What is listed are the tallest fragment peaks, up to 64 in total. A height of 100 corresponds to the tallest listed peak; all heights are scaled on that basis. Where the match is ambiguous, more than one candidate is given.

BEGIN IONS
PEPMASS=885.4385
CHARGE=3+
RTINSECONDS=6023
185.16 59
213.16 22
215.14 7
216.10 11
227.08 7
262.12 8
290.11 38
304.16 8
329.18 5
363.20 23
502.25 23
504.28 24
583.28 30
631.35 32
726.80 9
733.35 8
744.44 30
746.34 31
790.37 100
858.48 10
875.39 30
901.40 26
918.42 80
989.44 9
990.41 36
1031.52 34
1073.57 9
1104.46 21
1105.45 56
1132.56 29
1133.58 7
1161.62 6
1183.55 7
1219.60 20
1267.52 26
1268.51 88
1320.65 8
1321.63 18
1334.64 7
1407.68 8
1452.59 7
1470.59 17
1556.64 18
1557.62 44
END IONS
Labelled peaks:
304.16: y2
504.28: y4
733.35: y6
790.37: y7
918.42: y8
1031.52: y9
1132.56: y10
1219.60: y11
1320.65: y12
1407.68: y13
631.35: b5
744.44: b6
858.48: b7
1073.57: b9
1334.64: b12
901.40: y8-NH3
Potential peptides:
#1 LRDFVINTNSSSTSTLQGNDSLER 99%
Modified residues: none
Molecular formula: C109H180N34O43
Monoisotopic mass: 2653.2944 Da
Error: -0.3 ppm
Backbone bonds with an ion: 14 of 23
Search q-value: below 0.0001
Protein: Protein SLY1 (SLY1, P22213)
Protein positions: 235-258
Protein's organism: Saccharomyces cerevisiae
Precursor neutral mass: 2653.294 Da
Order not fixed by the main ion series: L1-V5, T8-N9, N19-D20, S21-L22, E23-R24

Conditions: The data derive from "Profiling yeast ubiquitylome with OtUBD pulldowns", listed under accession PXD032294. The sample was obtained from Saccharomyces cerevisiae. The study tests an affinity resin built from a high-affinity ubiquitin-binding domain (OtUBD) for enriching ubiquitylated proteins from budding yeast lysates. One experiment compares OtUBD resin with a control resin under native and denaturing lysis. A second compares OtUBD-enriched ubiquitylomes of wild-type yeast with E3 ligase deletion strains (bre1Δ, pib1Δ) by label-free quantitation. Sample details: material: whole cell lysate, affinity pulldown eluate; medium: YPD; time: mid-exponential phase. Peptides were generated by digestion with trypsin. Acquired on Q Exactive.